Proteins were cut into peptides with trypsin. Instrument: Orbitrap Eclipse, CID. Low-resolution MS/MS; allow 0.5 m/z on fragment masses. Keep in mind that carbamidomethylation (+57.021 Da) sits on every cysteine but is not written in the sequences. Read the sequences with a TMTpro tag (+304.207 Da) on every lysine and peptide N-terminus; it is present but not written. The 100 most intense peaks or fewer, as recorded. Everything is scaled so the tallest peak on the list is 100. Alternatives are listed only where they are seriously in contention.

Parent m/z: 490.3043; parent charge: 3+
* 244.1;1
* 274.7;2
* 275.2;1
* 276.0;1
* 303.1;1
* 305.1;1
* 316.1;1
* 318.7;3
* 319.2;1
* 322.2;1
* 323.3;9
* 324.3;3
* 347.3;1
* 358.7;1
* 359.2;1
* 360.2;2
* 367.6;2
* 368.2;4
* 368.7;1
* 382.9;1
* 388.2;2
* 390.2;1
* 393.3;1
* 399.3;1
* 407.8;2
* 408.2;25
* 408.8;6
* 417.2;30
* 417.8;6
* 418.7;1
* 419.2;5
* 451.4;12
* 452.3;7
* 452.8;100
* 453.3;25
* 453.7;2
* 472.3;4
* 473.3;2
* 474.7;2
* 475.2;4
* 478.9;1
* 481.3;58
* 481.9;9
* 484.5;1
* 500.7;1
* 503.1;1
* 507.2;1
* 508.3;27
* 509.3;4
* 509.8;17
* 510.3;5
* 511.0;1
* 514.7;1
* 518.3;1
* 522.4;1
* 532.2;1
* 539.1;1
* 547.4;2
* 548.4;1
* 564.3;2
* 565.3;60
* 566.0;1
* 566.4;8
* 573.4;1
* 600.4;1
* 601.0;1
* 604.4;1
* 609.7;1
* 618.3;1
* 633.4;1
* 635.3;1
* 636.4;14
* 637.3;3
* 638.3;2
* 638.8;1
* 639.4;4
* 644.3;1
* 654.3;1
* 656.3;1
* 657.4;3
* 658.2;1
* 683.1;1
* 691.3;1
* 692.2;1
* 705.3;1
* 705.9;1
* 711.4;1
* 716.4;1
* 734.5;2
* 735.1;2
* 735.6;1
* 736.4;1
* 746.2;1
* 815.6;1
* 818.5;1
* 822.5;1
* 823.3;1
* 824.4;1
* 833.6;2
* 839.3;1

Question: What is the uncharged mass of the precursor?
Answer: The m/z less the proton mass (1.00728), all multiplied by 3, is 1467.891 Da.

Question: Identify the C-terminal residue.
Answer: Lysine, symbol K.

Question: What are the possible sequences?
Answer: AASVTVAGGK (99%)

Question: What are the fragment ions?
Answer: y4^2 318.7, b6-H2O^2 408.2, b6^2 417.2, y1 451.4, b7^2 452.8, b8-H2O^2 472.3, b8^2 481.3, y2 508.3, y2 13C 509.3, b9^2 509.8, y3 565.3, y4 636.4, y4 13C 637.3

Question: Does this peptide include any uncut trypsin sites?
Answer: No, none.